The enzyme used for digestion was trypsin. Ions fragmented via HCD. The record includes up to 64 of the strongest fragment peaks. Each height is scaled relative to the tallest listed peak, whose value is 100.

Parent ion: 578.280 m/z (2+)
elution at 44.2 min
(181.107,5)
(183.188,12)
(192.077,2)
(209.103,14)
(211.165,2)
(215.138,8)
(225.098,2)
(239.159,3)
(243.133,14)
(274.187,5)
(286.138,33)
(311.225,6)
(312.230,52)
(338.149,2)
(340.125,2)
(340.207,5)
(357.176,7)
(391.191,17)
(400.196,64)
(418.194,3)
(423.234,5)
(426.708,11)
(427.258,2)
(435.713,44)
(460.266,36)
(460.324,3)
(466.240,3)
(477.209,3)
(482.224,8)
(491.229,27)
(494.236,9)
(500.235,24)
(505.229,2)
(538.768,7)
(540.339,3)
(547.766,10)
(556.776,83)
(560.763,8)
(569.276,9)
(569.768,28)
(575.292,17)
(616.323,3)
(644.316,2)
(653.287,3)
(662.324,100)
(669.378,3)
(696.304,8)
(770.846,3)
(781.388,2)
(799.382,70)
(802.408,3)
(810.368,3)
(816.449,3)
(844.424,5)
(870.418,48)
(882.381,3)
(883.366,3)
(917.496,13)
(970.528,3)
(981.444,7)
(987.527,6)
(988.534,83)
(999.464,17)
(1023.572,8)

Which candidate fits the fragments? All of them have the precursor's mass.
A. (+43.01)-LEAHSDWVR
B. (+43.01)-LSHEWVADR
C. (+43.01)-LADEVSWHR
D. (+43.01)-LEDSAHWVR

Option A, (+43.01)-LEAHSDWVR. Matching the b and y ions to the spectrum gives 15 for A, 5 for B, 4 for C and 11 for D.

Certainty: 0.99
Labelled peaks: 274.187 (y2), 460.266 (y3), 575.292 (y4), 662.324 (y5), 799.382 (y6), 400.196 (y6^2), 870.418 (y7), 435.713 (y7^2), 999.464 (y8), 500.235 (y8^2), 286.138 (b2), 357.176 (b3), 494.236 (b4), 882.381 (b7), 981.444 (b8), 644.316 (y5-H2O), 391.191 (y6-H2O^2), 426.708 (y7-H2O^2), 482.224 (b8-H2O^2), 466.240 (a4), 569.276 (parent-H2O^2), 569.768 (parent-NH3^2), 181.107 (internal-AH-CO), 209.103 (internal-AH), 225.098 (internal-HS), 340.125 (internal-HSD)